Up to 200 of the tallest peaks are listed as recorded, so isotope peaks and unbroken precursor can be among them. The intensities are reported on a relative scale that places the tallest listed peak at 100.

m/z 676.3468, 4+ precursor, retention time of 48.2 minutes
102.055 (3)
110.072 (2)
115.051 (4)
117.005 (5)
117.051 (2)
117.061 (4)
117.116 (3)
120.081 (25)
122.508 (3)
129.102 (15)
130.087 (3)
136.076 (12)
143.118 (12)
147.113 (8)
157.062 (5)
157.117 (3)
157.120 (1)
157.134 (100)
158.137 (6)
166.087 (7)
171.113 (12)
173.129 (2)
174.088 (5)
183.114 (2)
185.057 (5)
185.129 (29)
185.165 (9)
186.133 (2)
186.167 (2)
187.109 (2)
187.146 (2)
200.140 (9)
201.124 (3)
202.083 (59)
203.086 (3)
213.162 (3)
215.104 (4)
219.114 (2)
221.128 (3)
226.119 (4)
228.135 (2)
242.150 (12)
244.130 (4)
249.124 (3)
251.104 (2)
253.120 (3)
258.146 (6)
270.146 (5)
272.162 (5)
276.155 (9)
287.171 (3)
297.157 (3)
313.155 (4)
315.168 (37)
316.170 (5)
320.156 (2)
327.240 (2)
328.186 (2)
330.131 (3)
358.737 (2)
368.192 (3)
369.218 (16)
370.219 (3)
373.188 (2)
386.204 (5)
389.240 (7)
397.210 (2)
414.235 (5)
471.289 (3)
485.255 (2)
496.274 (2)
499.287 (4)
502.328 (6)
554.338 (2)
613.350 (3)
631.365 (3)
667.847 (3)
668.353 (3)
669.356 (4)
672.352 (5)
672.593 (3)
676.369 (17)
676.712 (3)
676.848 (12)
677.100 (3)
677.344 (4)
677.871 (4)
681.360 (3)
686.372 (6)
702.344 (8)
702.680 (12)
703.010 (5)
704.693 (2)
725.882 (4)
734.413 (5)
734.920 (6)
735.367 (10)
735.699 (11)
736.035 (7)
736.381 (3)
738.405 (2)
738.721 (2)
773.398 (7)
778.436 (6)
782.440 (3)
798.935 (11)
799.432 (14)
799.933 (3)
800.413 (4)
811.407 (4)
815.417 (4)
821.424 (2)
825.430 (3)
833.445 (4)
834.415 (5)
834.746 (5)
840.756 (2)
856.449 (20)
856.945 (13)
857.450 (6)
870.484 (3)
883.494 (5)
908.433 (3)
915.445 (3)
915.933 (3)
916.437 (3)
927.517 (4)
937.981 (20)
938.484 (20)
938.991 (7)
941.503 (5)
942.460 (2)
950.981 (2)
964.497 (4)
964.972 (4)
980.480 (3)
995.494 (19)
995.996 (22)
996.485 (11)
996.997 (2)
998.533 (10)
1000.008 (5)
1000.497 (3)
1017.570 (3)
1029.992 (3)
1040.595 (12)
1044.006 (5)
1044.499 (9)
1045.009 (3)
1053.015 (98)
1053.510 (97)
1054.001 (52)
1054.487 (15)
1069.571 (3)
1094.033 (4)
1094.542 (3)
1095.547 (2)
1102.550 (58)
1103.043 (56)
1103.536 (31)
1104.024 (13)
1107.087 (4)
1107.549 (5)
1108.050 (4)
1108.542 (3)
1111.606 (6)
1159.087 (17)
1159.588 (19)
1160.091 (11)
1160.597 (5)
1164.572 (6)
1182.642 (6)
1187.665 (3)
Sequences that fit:
1. AISNLVDDYDELERKYFELIEK (prob. 99%)
Chemical formula: C122H188N28O41 | Calculated mass: 2701.3487 Da | Matched intensity: 69% | Protein: Lysine--tRNA ligase (lysS, P0CW67) | Species: Methanococcus maripaludis | Observed mass: 2701.358 Da | Stretches of unproven order: A1-I2, L12-E13, R14-K15
Marked peaks: 157.134 is a2, 1053.015 is y16^2, 1053.510 is y16^2 isotope, 202.083 is internal SN, 1102.550 is y17^2, 1103.043 is y17^2 isotope, 315.168 is internal ISN, 1103.536 is y17^2 2nd isotope, 185.129 is b2, 120.081 is Imm-F, 995.996 is y15^2 isotope, 938.484 is y14^2 isotope, 856.449 is y13^2, 937.981 is y14^2, 1159.588 is y18^2 isotope, 995.494 is y15^2, 1159.087 is y18^2, 129.102 is y1-18, 799.432 is y12^2 isotope, 856.945 is y13^2 isotope, 136.076 is Imm-Y, 702.680 is y16^3 isotope, 1160.091 is y18^2 2nd isotope, 798.935 is y12^2, 735.699 is y17^3 isotope, 735.367 is y17^3, 185.165 is internal LV-28, 200.140 is internal NL-28, 276.155 is y2, 1044.499 is y16-17^2, 147.113 is y1, 702.344 is y16^3, 938.991 is y14^2 2nd isotope, 389.240 is y3, 736.035 is y17^3 2nd isotope, 502.328 is y4, 778.436 is y6, 258.146 is y2-18, 734.920 is y11^2 isotope, 857.450 is y13^2 2nd isotope, 158.137 is a2 isotope, 272.162 is b3, 734.413 is y11^2, 1160.597 is y18^2 3rd isotope, 703.010 is y16^3 2nd isotope, 174.088 is internal SN-28, 316.170 is internal ISN isotope, 386.204 is b4, 941.503 is y7, 1044.006 is y16-18^2, 414.235 is internal SNLV, 499.287 is b5, 669.356 is y10-17^2, 215.104 is internal VD, 1094.033 is y17-17^2, 1045.009 is y16-17^2 isotope, 613.350 is y9^2, 368.192 is b4-18, 213.162 is internal LV, 631.365 is y5, 1094.542 is y17-17^2 isotope, 203.086 is internal SN isotope, 102.055 is Imm-E, 799.933 is y12^2 2nd isotope, 201.124 is internal IS, 130.087 is y1-17, 297.157 is internal ISN-18, 330.131 is internal VDD, 187.109 is internal VD-28, 173.129 is internal IS-28, 228.135 is internal NL, 186.133 is b2 isotope, 328.186 is internal LVD, 183.114 is internal IS-18, 186.167 is internal LV-28 isotope

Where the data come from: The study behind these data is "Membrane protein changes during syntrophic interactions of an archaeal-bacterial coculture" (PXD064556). Species listed for the study: Nitratidesulfovibrio vulgaris str. Hildenborough and Methanococcus maripaludis S2. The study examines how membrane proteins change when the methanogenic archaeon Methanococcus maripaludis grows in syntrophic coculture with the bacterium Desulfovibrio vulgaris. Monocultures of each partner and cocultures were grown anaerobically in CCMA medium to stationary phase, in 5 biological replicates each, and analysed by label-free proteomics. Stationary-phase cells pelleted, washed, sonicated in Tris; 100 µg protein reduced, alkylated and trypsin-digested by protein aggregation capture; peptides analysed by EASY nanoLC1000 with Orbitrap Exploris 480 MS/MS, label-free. Conditions of this sample: treatment: monoculture; material: whole cells; medium: CCMA medium, anaerobic, 37 °C; time: stationary phase. Proteolytic enzyme: trypsin. Fragment spectra were generated by HCD and measured on Orbitrap Exploris 480.